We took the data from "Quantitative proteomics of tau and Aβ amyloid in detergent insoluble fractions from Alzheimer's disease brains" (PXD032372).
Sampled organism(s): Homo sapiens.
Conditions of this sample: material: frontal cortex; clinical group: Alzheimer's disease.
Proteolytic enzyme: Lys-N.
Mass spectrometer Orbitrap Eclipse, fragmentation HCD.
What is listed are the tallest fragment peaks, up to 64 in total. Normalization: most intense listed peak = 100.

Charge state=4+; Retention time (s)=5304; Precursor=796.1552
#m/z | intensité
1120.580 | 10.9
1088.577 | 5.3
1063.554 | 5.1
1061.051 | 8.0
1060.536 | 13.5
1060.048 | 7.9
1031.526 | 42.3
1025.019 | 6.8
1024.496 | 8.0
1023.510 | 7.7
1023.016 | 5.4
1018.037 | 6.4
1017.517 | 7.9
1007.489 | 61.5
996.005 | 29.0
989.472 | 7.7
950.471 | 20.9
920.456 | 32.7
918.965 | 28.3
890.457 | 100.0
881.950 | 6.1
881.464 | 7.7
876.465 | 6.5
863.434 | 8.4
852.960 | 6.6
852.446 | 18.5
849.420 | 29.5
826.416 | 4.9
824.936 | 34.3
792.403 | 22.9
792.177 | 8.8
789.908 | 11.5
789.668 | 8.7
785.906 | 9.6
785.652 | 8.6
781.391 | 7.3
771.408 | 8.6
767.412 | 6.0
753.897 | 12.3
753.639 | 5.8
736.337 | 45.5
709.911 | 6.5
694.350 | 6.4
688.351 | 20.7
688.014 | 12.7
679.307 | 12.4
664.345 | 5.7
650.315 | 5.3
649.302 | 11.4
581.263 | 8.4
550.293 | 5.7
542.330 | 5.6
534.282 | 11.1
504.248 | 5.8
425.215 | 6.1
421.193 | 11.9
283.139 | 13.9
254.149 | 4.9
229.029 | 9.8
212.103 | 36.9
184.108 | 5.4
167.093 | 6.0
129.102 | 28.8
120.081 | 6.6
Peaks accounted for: y3 = 421.193; y4 = 534.282; y5 = 649.302; y6 = 736.337; y7 = 849.420; y7++ = 425.215; y8 = 920.456; y9 = 1007.489; y9++ = 504.248; y10 = 1120.580; b2++ = 129.102; b5 = 542.330; b14++ = 709.911; b16++ = 824.936; b16+++ = 550.293; b17++ = 890.457; b19++ = 996.005; b19+++ = 664.345; b20++ = 1031.526; b20+++ = 688.014; y9-H2O = 989.472; b17-NH3++ = 881.950; b20-NH3++ = 1023.016; int. PN-CO = 184.108; int. PN = 212.103; int. PNA = 283.139; b20+++ isotope = 688.351; b20-NH3++ isotope = 1023.510
Suggested sequence: KKVADALTNAVAHVDDMPNALSALSDLH[Carbamidomethyl]AH
Reliability: low
Also possible: KKVADALTNAVAHVDDMPNALSALSDLHAH[Carbamidomethyl] (very low)
The peaks do not settle the modification site.